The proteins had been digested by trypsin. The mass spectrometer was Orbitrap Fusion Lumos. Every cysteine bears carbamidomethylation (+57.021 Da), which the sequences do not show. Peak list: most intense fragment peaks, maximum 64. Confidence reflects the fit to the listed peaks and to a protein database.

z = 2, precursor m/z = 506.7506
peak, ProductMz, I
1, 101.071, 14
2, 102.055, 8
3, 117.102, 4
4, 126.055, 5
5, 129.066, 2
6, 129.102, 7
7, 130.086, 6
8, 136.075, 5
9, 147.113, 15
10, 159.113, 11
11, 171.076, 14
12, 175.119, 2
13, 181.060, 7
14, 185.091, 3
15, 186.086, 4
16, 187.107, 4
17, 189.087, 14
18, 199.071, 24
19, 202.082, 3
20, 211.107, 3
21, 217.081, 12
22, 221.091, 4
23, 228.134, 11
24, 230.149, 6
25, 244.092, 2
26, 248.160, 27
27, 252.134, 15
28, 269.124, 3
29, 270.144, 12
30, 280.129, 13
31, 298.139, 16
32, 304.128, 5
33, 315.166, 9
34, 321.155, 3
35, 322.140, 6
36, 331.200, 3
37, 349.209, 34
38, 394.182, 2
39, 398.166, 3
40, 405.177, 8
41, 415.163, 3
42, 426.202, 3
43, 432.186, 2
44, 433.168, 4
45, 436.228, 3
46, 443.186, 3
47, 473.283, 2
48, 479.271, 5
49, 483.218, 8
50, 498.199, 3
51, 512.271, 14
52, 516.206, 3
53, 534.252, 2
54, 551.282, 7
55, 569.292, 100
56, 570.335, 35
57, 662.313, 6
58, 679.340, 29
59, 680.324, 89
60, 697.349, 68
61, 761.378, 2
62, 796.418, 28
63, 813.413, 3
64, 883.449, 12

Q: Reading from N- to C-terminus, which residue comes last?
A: Lysine, symbol K.

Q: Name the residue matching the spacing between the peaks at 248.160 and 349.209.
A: The spacing of 101.049 matches threonine (T), whose residue mass is 101.048.

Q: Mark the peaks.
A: 147.113 (y1 +K); 248.160 (y2 +T); 349.209 (y3 +T); 512.271 (y4 +Y); 569.292 (y5 +G); 697.349 (y6 +Q); 796.418 (y7 +V); 883.449 (y8 +S); 217.081 (b2 +ES); 129.102 (y1-H2O); 130.086 (y1-NH3); 230.149 (y2-H2O); 331.200 (y3-H2O); 551.282 (y5-H2O); 679.340 (y6-H2O); 680.324 (y6-NH3); 199.071 (b2-H2O); 298.139 (b3-H2O); 426.202 (b4-H2O); 483.218 (b5-H2O); 102.055 (a1); 189.087 (a2); 159.113 (SV-CO internal); 186.086 (QG internal); 187.107 (SV internal); 221.091 (GY internal); 228.134 (VQ internal); 304.128 (GYT-H2O internal); 315.166 (SVQ internal); 322.140 (GYT internal); 101.071 (Imm-Q); 136.075 (Imm-Y)

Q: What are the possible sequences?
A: ESVQGYTTK
Probability correct: 0.99

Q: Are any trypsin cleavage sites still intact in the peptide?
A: None present.

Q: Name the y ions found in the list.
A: y1, y2, y3, y4, y5, y6, y7 and y8.